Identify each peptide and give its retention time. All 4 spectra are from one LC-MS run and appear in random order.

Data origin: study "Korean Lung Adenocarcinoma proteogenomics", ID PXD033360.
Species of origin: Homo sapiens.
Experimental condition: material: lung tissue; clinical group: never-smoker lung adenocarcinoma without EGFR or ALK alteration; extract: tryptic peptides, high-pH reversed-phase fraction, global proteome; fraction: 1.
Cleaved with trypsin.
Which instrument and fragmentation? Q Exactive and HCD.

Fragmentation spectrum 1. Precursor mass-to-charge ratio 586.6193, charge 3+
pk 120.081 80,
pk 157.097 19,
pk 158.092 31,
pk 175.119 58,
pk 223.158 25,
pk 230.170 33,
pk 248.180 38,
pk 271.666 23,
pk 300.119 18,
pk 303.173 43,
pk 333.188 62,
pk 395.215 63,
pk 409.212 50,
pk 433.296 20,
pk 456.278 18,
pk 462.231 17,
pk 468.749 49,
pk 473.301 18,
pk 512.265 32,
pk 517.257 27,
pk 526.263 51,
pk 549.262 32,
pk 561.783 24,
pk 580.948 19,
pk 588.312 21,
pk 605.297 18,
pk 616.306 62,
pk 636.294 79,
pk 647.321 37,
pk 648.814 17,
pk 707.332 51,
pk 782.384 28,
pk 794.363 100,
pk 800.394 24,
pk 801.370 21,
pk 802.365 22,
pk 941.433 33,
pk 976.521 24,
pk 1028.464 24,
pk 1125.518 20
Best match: [TMT6plex]-RSC[Carbamidomethyl]PSFSASSEGTR (99%)
Marked peaks: 175.119 (y1), 333.188 (y3), 462.231 (y4), 549.262 (y5), 636.294 (y6), 707.332 (y7), 794.363 (y8), 941.433 (y9), 1028.464 (y10), 1125.518 (y11), 473.301 (b2), 409.212 (b5 2+), 526.263 (b7 2+), 561.783 (b8 2+), 605.297 (b9 2+), 648.814 (b10 2+), 158.092 (y1-NH3), 456.278 (b2-NH3), 616.306 (b3-NH3), 800.394 (b5-NH3), 517.257 (b7-H2O 2+), 580.948 (prec-NH3 3+), 120.081 (imm. F), 230.170 (cleaved tag)
tR = 79.6 min

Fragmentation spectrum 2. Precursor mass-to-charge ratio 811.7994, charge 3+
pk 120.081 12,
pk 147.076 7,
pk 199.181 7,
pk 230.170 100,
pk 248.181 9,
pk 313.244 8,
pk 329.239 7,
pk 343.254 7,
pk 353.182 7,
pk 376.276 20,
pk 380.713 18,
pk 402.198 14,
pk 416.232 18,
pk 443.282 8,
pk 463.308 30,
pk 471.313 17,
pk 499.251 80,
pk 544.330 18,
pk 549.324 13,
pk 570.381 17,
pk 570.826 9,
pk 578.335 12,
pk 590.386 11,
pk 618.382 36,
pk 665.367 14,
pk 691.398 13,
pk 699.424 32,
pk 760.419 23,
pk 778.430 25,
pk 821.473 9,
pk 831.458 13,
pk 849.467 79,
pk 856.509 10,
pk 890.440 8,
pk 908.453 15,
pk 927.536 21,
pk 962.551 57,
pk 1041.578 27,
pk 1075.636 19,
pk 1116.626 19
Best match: [TMT6plex]-VNTFSALLLEPYK[TMT6plex]PPSAQ (99%)
Marked peaks: 147.076 (y1), 402.198 (y4), 499.251 (y5), 856.509 (y6), 1116.626 (y8), 329.239 (b1), 443.282 (b2), 544.330 (b3), 691.398 (b4), 778.430 (b5), 849.467 (b6), 962.551 (b7), 1075.636 (b8), 760.419 (b5-H2O), 831.458 (b6-H2O), 821.473 (a6), 353.182 (int. PPSA), 618.382 (int. PYK[TMT6plex]), 120.081 (imm. F), 230.170 (cleaved tag)
tR = 173.2 min

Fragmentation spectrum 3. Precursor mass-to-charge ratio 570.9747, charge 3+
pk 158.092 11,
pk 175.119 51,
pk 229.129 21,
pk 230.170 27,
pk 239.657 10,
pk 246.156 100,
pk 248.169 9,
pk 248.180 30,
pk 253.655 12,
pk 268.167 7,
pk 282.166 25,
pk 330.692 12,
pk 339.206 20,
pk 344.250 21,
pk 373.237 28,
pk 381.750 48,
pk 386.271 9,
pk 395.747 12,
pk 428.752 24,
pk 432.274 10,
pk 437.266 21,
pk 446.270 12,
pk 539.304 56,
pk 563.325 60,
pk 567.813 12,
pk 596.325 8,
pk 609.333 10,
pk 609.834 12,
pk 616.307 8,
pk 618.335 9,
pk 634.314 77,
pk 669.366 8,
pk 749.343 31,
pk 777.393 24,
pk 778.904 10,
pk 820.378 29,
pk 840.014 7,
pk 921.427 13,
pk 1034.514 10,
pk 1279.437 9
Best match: [TMT6plex]-RHGPLTADGTTEAR (99%)
Marked peaks: 175.119 (y1), 246.156 (y2), 634.314 (y6), 749.343 (y7), 820.378 (y8), 921.427 (y9), 1034.514 (y10), 386.271 (b1), 339.206 (b4 2+), 395.747 (b5 2+), 446.270 (b6 2+), 539.304 (b8 2+), 567.813 (b9 2+), 618.335 (b10 2+), 158.092 (y1-NH3), 229.129 (y2-NH3), 616.307 (y6-H2O), 253.655 (b2-NH3 2+), 563.325 (b3-NH3), 282.166 (b3-NH3 2+), 330.692 (b4-NH3 2+), 437.266 (b6-H2O 2+), 609.333 (b10-H2O 2+), 268.167 (int. GPL), 230.170 (cleaved tag), 609.834 (b10-H2O 2+ 13C)
tR = 66.5 min

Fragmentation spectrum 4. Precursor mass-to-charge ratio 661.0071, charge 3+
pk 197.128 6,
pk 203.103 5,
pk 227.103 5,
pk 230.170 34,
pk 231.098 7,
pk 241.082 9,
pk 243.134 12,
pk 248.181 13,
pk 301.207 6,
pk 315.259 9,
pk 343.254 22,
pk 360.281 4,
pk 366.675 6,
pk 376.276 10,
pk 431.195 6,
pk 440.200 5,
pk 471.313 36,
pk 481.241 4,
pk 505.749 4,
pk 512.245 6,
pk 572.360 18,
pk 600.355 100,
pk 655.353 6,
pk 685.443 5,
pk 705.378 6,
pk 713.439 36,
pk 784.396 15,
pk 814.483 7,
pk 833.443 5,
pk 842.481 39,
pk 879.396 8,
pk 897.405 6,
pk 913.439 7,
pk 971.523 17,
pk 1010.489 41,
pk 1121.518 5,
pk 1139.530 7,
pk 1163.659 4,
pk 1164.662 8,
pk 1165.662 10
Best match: [TMT6plex]-IQELEEPEERHTEL (99%)
Marked peaks: 655.353 (y5), 784.396 (y6), 913.439 (y7), 1010.489 (y8), 505.749 (y8 2+), 1139.530 (y9), 343.254 (b1), 471.313 (b2), 600.355 (b3), 713.439 (b4), 842.481 (b5), 971.523 (b6), 243.134 (y2-H2O), 481.241 (y4-H2O), 1121.518 (y9-H2O), 315.259 (a1), 572.360 (a3), 685.443 (a4), 814.483 (a5), 203.103 (int. TE-CO), 227.103 (int. EP), 231.098 (int. TE), 512.245 (int. PEER), 230.170 (cleaved tag)
tR = 126.7 min